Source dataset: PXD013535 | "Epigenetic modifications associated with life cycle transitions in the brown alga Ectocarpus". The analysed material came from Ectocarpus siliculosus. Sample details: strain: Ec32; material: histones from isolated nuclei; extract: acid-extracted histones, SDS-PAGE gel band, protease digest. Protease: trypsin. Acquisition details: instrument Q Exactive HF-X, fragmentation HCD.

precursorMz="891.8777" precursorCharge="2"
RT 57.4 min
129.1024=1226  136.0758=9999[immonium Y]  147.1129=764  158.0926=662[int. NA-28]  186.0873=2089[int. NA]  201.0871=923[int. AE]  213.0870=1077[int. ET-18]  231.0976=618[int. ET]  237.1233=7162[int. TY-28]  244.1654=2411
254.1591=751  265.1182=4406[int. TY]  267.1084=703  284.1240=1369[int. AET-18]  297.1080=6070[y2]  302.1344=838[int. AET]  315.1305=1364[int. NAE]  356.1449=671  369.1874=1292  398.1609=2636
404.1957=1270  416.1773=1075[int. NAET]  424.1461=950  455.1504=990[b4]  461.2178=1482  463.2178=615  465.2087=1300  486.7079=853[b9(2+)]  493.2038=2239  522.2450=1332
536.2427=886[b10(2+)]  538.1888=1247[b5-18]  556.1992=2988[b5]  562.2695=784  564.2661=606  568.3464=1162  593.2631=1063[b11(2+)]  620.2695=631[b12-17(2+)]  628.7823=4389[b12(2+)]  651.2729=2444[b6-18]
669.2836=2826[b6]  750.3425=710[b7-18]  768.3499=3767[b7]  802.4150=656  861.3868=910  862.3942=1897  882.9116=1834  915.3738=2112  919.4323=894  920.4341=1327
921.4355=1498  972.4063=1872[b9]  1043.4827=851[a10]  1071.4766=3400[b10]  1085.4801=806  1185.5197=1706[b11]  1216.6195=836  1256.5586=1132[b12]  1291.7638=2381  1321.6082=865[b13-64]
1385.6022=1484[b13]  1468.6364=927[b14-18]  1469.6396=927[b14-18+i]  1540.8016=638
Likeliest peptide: DDSHTIVM[Oxidation]GVNAETYD (confidence 99%)
Calculated mass: 1781.7414 Da; Precursor mass error: -0.3 ppm; Explained intensity: 66%; Backbone bonds with an ion: 10 of 15; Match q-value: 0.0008; Protein match: Glyceraldehyde-3-phosphate dehydrogenase (GAP, D7FSU9); Measured neutral mass: 1781.741 Da; Peptide ends: one end was not made by the enzyme